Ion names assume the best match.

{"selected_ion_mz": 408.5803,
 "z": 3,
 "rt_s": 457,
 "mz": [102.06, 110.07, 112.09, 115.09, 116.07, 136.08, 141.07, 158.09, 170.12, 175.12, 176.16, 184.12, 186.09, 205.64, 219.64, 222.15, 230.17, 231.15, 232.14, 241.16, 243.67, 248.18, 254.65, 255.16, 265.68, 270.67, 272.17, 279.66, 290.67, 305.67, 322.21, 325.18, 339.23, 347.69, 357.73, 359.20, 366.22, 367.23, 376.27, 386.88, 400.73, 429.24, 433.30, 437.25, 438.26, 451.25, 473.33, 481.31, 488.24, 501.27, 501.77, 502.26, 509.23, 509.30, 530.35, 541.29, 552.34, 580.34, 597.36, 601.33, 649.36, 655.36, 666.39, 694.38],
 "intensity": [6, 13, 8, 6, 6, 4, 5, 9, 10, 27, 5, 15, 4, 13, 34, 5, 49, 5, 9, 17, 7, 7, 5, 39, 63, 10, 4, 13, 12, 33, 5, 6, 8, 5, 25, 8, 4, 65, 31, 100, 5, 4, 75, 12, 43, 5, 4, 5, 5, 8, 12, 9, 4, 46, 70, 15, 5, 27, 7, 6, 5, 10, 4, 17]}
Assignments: 376.27 y1, 433.30 y2, 530.35 y3, 265.68 y3++, 367.23 b1, 184.12 b1++, 438.26 b2, 219.64 b2++, 509.30 b3, 255.16 b3++, 580.34 b4, 290.67 b4++, 694.38 b5, 347.69 b5++, 339.23 a1, 481.31 a3, 552.34 a4, 666.39 a5, 158.09 AN-CO internal, 186.09 AN internal, 110.07 H immonium, 230.17 tag ion
Top candidate: [TMT6plex]-HAAANPGK[TMT6plex]
Certainty: 99%
Modifications: a TMT 6/10/11-plex tag on the N-terminus and a TMT 6/10/11-plex tag on K8; Intensity explained: 58%; Species: Gallus gallus; Observed mass: 1222.719 Da

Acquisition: The sample originates from Gallus gallus. The study examines how reticuloendotheliosis virus infection changes the proteome of the chicken bursa of Fabricius over time. Uninfected control chickens were compared with chickens 7, 14, 21 and 28 days after intraperitoneal infection, three chickens per group, using TMT labelling with all groups pooled in each multiplexed set. Digestion enzyme: trypsin. The measurements used Q Exactive Plus as the mass spectrometer and HCD for fragmentation.